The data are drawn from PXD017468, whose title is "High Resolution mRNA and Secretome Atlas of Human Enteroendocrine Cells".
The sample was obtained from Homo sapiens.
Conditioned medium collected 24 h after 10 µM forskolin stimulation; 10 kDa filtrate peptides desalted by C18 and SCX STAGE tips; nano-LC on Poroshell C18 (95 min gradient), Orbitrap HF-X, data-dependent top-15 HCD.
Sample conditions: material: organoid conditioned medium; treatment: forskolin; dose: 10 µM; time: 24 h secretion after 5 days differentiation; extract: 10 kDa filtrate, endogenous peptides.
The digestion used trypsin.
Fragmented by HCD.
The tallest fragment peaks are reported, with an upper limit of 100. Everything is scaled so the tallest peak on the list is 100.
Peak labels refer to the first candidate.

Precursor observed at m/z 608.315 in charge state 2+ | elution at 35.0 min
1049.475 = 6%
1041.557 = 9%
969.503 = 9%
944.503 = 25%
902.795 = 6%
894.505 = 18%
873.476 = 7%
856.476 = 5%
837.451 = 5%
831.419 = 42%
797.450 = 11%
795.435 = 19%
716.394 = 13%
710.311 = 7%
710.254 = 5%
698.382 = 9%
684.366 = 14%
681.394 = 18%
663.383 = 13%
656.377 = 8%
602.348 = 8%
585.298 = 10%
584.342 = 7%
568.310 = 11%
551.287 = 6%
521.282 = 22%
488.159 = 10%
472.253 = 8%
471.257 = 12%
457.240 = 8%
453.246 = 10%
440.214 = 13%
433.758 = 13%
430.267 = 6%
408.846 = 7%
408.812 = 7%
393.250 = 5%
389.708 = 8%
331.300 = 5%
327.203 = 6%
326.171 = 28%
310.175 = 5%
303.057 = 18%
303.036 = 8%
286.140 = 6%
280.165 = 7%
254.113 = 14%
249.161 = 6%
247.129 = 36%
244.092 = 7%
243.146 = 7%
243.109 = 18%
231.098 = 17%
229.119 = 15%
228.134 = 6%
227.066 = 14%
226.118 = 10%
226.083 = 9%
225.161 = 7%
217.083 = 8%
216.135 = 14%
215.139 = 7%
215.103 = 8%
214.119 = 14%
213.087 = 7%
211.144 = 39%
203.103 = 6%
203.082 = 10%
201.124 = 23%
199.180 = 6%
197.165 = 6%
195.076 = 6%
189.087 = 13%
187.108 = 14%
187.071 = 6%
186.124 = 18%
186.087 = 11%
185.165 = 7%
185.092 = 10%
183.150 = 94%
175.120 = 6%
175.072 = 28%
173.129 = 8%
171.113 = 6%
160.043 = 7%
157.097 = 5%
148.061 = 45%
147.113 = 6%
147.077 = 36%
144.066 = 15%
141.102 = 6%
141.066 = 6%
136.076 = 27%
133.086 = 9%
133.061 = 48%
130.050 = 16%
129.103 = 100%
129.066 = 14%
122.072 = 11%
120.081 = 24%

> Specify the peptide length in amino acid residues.
11 residues in total.

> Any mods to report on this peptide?
No, none.

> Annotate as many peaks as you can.
130.05  y1-H2O
147.08  a2
148.06  y1
175.07  b2
229.12  y2-H2O
247.13  y2
254.11  b3-H2O
326.17  int PLD
327.20  int LNV
440.21  int PLDN
471.26  int LDNK
521.28  y9²⁺
568.31  int PLDNK
584.34  y5-H2O
602.35  y5
681.39  int PLDNKL
698.38  y6-H2O
716.39  y6
831.42  y7
837.45  b8-H2O
944.50  y8
969.50  b9
1041.56  y9

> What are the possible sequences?
SSPLDNKLNVE
Match probability: 99%